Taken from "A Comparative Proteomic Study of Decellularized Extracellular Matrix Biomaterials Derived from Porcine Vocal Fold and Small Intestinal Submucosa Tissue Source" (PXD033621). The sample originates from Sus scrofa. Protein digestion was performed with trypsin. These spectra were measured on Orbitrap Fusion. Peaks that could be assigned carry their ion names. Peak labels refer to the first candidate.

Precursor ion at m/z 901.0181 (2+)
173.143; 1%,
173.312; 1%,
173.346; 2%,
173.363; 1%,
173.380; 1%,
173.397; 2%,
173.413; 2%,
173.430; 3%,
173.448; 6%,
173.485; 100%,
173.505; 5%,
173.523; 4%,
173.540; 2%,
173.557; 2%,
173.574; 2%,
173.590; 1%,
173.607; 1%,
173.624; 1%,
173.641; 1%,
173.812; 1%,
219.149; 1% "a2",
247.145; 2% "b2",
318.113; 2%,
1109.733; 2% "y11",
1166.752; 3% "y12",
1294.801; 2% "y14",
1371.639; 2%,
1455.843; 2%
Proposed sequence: VFVC(cm)GAGPIGLVSLLVAK
Certainty: 0.90
Modified residues: carboxymethylation on C4
Monoisotopic mass: 1800.0219 Da
Precursor error: -0.2 ppm
Intensity explained: 7%